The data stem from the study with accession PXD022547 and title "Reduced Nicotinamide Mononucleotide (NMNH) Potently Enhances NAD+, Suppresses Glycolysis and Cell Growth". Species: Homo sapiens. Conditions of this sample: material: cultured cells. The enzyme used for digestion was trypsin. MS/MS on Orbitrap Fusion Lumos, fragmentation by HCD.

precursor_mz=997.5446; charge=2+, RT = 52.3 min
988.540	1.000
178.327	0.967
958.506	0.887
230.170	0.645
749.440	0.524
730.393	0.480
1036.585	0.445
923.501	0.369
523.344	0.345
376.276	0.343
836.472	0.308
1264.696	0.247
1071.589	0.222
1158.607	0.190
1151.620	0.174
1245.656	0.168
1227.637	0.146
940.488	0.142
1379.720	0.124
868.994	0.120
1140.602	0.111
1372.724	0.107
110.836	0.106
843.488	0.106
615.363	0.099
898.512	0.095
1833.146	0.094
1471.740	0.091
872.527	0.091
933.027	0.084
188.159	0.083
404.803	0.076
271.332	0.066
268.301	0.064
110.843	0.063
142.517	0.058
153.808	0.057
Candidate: EGAK[+229.1629]DIDISSPEFK[+229.1629]
Posterior probability: 0.99
Modified residues: a TMT 6/10/11-plex tag on K4 and a TMT 6/10/11-plex tag on K14
Elemental formula: C83[13C]8H146N18[15N]2O29
Precursor mass error: -1.4 ppm
Bond coverage: 11 of 13
Measured neutral mass: 1993.075 Da
Order not shown by the fragments: G2-A3, P11-E12
Ion assignments: prec-H2O++ 988.540, b7 958.506, cleaved tag 230.170, y4 749.440, b5 730.393, y7 1036.585, y6 923.501, y2 523.344, y1 376.276, y5 836.472, y9 1264.696, b8 1071.589, b9 1158.607, y8 1151.620, b10 1245.656, b10-H2O 1227.637, b7-H2O 940.488, y10 1379.720, y11++ 868.994, b9-H2O 1140.602, b6 843.488, b4 615.363, b12 1471.740, y13++ 933.027